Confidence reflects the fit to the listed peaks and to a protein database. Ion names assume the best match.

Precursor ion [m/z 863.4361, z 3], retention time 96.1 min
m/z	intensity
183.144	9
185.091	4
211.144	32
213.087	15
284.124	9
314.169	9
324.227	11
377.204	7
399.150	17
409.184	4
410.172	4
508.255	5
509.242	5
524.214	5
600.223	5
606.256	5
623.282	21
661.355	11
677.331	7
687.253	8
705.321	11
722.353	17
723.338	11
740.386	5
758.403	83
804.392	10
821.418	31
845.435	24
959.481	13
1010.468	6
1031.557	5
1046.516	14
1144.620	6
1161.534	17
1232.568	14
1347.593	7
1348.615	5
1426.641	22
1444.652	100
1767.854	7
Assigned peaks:
- 1444.652: y15+
- 758.403: y8+
- 211.144: internal PL
- 821.418: b7+
- 845.435: y9+
- 1426.641: y15-H2O+
- 722.353: b6+
- 399.150: internal PDAD
- 1161.534: y12+
- 213.087: internal PD
- 1232.568: y13+
- 1046.516: y11+
- 959.481: y10+
- 661.355: y7+
- 324.227: internal PLI
- 705.321: b6-NH3+
- 804.392: b7-NH3+
- 284.124: internal PDA
- 314.169: b3+
- 377.204: y3+
- 1767.854: y18+
- 1347.593: y14+
- 1144.620: b10+
- 740.386: y8-H2O+
- 1031.557: b9+
- 508.255: internal FFNV
- 509.242: internal VDFF
- 600.223: internal PDADSN
- 524.214: internal DFFN
- 410.172: internal DFF
- 409.184: internal FFN
- 185.091: internal SP
Possible identities:
#1 VVDFFNVPLIPDADSNSPGGGLTEK (confidence 99%)
Mods: none; Formula: C116H178N28O39; Share of listed intensity explained: 88%; Protein: PLP-dependent transferase (SMACR_08048, A0A8S8ZRG2); Location: 120-144; Taxon: Sordaria macrospora; Observed mass: 2587.286 Da; Stretches of unproven order: V1-D3, F4-N6, P8-L9, G19-L22, T23-K25

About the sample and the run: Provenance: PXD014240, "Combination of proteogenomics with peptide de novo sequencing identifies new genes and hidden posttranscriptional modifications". Sample: Sordaria macrospora. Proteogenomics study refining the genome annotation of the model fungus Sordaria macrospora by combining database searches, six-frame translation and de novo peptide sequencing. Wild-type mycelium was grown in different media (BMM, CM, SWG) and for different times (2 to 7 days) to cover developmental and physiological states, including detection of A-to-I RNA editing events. enzyme=trypsin.